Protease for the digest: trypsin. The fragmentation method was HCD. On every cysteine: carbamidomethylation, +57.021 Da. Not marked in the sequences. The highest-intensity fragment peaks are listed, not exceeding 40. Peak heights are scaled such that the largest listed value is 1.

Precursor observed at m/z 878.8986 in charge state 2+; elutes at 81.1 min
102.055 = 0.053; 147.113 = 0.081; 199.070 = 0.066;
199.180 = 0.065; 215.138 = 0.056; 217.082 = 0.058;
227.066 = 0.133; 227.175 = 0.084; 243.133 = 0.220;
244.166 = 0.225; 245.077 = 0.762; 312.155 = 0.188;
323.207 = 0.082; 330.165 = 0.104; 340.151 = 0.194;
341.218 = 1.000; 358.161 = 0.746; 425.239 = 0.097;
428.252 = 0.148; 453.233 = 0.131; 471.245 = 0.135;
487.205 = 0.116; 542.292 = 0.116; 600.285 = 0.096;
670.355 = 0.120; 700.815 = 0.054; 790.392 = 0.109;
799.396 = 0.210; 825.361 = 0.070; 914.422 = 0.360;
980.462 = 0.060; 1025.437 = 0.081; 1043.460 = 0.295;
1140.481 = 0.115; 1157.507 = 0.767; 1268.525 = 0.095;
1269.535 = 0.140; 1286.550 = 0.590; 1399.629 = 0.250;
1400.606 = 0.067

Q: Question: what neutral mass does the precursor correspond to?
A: 1755.783 Da, which is the difference m/z − 1.00728 multiplied by 2.

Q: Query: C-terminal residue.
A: K (lysine).

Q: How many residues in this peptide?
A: A total of 15 residues.

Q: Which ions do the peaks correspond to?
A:
a_1 102.055
y_1 147.113
IL-CO internal 199.180
LE-CO internal 215.138
a_2 217.082
b_2-H2O 227.066
IL internal 227.175
LE internal 243.133
y_2 244.166
b_2 245.077
y_3-H2O 323.207
a_3 330.165
b_3-H2O 340.151
y_3 341.218
b_3 358.161
y_4 428.252
b_4-H2O 453.233
b_4 471.245
y_5 542.292
b_5 600.285
y_6 670.355
y_7 799.396
b_7-H2O 825.361
y_8 914.422
y_9 1043.460
y_10-NH3 1140.481
y_10 1157.507
y_11 1286.550
y_12 1399.629

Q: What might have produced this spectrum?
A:
  EDILENEDEQNSPPK - 0.99

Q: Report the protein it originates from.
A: Sister chromatid cohesion protein PDS5 homolog B (PDS5B, Q9NTI5), residues 1272 to 1286.

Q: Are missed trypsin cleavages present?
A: There are none.

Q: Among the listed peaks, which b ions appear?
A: b2, b3, b4 and b5.

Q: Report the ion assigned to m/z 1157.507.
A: m/z 1157.507 represents y_10, namely the last 10 residues (NEDEQNSPPK), charge 1+.